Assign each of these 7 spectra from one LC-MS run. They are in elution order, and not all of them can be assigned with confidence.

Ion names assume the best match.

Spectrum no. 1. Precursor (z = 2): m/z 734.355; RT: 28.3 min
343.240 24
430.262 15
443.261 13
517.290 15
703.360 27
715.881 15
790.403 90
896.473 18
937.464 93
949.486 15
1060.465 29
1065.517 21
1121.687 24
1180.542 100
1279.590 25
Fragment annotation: 343.240 y3, 430.262 y4, 517.290 y5, 703.360 y7, 790.403 y8, 937.464 y9, 1065.517 y10, 1180.542 y11
Top candidate: STVDQFSGESSPVK
Assignment confidence: very high, 99%
Mods: none
Calculated mass: 1466.6889 Da

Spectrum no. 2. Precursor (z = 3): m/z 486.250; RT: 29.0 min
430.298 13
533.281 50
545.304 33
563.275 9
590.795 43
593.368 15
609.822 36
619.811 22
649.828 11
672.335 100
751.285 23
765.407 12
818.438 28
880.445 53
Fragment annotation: 430.298 y4, 593.368 y5, 765.407 y7, 880.445 y8, 533.281 y9^2, 590.795 y10^2, 672.335 y11^2
Top candidate: IYDK(cam)DGDYIGIK
Assignment confidence: moderate, 75%

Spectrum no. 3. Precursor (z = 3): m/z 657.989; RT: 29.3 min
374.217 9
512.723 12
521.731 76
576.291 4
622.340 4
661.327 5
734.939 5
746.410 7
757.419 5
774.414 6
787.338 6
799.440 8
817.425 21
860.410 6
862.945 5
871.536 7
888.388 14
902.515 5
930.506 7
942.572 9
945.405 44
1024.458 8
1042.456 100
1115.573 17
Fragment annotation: 374.217 y3, 787.338 y7, 888.388 y8, 945.405 y9, 1042.456 y10, 521.731 y10^2, 817.425 b10, 930.506 b11, 1024.458 y10-18, 512.723 y10-18^2, 902.515 a11
Top candidate: VGPPPAPSGGLPGTD(-h2o)NSDQAR
Assignment confidence: very low, 20%
Alternatives: VGPPPAPSGGLPGTDNSD(-h2o)QAR (very low, 20%)
The site of the modification is ambiguous.

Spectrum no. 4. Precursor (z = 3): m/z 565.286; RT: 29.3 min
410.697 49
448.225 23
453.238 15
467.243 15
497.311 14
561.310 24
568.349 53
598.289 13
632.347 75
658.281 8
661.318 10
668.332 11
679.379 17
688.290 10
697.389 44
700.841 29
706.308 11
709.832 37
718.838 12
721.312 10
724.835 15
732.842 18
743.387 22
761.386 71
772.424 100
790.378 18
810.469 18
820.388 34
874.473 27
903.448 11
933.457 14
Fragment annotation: 448.225 y4, 561.310 y5, 632.347 y6, 761.386 y7, 874.473 y8, 598.289 y11^2, 820.388 b8, 410.697 b8^2, 933.457 b9, 467.243 b9^2, 497.311 y5-64, 568.349 y6-64, 697.389 y7-64, 743.387 y7-18, 724.835 y14-18^2
Top candidate: VKPSSPAELEALM(ox)GPK and an aluminium ion in place of three protons (+23.958 Da), position not fixed by the fragments
Assignment confidence: very low, 35%

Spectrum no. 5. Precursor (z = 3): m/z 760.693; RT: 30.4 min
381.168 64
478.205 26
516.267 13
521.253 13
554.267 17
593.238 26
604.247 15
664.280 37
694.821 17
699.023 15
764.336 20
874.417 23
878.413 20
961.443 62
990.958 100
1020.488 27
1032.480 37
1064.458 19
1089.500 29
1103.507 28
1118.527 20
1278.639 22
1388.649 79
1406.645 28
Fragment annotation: 478.205 y3, 593.238 y4, 664.280 y5, 381.168 y6^2, 874.417 y7, 961.443 y8, 1032.480 y9, 1103.507 y10, 990.958 y18^2, 1064.458 b10, 1406.645 b14, 1388.649 b14-18, 694.821 b14-18^2
Top candidate: IGEPGQTHEDLAASLPADE(me)C(cam)R
Assignment confidence: moderate, 75%
Alternatives: IGEPGQTHEDLAASLPADEC(cam)R(me) (very low, 5%)
The site of the modification is ambiguous.

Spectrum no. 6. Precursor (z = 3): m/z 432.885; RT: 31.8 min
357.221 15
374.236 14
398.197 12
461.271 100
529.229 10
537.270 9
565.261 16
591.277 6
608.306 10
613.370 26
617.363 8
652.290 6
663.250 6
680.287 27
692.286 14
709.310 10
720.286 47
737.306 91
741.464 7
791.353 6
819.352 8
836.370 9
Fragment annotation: 374.236 y3, 461.271 y4, 617.363 y6, 565.261 b5, 680.287 b6, 737.306 b7, 836.370 b8, 663.250 b6-17, 720.286 b7-17, 819.352 b8-17, 652.290 a6, 709.310 a7
Top candidate: ALQDIDGVSNLK, carrying an aluminium ion in place of three protons (+23.958 Da) at an undetermined site
Assignment confidence: low, 40%

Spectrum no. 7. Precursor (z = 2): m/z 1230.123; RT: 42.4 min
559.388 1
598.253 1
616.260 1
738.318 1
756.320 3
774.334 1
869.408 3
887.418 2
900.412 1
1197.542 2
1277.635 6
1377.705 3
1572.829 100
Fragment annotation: 559.388 y5, 1277.635 y11, 1572.829 y14, 616.260 b6, 774.334 b8, 887.418 b9, 598.253 b6-18, 756.320 b8-18, 869.408 b9-18
Top candidate: EAQDTATGIPVVNDSTWDSLVLK
Assignment confidence: low, 60%

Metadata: The sample was sourced from Arabidopsis thaliana. Experimental condition: strain: Col-0; time: 2.5 weeks growth; medium: soil, 16 hour photoperiod. The peptides result from digestion with trypsin. The peptides were measured on Q Exactive.